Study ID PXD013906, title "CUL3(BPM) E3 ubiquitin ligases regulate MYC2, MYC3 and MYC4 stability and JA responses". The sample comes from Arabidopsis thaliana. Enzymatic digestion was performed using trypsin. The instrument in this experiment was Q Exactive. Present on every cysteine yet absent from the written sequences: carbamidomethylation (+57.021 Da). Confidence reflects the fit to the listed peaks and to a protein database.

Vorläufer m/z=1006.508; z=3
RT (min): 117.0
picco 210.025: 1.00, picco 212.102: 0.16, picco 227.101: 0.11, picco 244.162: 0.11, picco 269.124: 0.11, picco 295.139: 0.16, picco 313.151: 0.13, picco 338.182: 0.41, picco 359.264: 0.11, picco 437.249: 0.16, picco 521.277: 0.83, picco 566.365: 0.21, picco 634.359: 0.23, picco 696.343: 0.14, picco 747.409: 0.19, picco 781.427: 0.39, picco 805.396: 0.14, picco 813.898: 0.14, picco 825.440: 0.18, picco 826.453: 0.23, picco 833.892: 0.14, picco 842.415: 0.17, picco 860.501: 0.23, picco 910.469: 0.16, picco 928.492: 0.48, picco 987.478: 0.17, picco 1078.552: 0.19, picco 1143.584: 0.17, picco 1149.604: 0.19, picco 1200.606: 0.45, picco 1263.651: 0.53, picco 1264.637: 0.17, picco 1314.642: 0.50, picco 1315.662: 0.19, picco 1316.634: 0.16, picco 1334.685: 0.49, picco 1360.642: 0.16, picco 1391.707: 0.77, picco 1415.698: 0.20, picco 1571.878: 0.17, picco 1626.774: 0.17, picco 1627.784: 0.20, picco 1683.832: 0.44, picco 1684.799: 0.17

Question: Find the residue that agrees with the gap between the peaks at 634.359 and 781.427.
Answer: gap=147.068; residue=phenylalanine (F); residue mass=147.068

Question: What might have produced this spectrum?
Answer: LSHVGPGVLSMANAGPNTNGSQFFICTIK - almost certain, 99%

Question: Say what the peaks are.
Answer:
y4	521.277
y5	634.359
y6	781.427
y7	928.492
y9	1143.584
y10	1200.606
y11	1314.642
y12	1415.698
y14	1626.774
y14++	813.898
y15	1683.832
y15++	842.415
b3	338.182
b4	437.249
b8	747.409
b9	860.501
b12	1149.604
b13	1263.651
b14	1334.685
b15	1391.707
y14-NH3++	805.396
y15-NH3++	833.892
internal PN	212.102
internal GPN	269.124
internal PNT-H2O	295.139
internal PNT	313.151
y14 M+1	1627.784

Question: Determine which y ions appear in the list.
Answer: y4, y5, y6, y7, y9, y10, y11, y12, y14 and y15.

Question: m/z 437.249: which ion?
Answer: m/z 437.249: b4, the first 4 residues (LSHV), charge 1+.

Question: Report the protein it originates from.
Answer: Photosynthetic NDH subunit of lumenal location 5, chloroplastic (PNSL5, Q9ASS6), residues 179 to 207.